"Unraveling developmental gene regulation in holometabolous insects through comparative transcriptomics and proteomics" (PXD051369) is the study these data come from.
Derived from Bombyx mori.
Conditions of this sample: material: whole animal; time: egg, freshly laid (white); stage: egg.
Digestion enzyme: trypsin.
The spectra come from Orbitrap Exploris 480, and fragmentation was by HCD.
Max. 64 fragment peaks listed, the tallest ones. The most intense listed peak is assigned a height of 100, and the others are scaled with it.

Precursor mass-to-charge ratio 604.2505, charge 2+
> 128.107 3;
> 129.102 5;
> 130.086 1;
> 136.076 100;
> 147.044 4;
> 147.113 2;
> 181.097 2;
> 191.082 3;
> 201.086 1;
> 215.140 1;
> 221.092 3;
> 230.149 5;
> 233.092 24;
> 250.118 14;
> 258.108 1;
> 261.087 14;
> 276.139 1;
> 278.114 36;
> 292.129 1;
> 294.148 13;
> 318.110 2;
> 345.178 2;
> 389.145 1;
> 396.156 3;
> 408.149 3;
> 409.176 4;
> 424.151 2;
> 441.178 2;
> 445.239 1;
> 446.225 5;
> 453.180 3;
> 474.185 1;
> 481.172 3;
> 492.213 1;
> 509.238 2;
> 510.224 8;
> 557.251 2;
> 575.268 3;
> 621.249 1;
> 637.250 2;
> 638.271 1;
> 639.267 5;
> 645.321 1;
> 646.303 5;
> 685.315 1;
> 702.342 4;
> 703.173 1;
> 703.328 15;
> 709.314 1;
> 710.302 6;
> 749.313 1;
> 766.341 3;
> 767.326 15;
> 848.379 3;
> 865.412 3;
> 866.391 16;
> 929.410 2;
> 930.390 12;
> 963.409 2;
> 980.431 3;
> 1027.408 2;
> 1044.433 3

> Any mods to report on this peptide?
The answer is yes: deamidation on N8 and oxidation on M9.

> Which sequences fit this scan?
1. YNYGAETN(deam)M(ox)K (confidence 0.99)

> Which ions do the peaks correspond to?
129.10 → y1-H2O
130.09 → y1-NH3
136.08 → imm(Y)
147.11 → y1
201.09 → AE internal
221.09 → YG internal
230.15 → y2-CH4SO
250.12 → a2
258.11 → GAE internal
261.09 → b2-NH3
276.14 → y2-H2O
278.11 → b2
292.13 → YGA internal
294.15 → y2
345.18 → y3-CH4SO
409.18 → y3
424.15 → b3-NH3
441.18 → b3
446.23 → y4-CH4SO
481.17 → b4-NH3
492.21 → y4-H2O
510.22 → y4
575.27 → y5-CH4SO
639.27 → y5
646.30 → y6-CH4SO
703.33 → y7-CH4SO
710.30 → y6
749.31 → y7-H2O
767.33 → y7
866.39 → y8-CH4SO
930.39 → y8
980.43 → y9-CH4SO
1027.41 → y9-NH3
1044.43 → y9

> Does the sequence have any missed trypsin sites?
No missed cleavages.

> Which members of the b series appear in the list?
b2 and b3.

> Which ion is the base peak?
m/z 136.076 is assigned as imm(Y), that is, the immonium ion of tyrosine.

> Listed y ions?
y1, y2, y3, y4, y5, y6, y7, y8 and y9.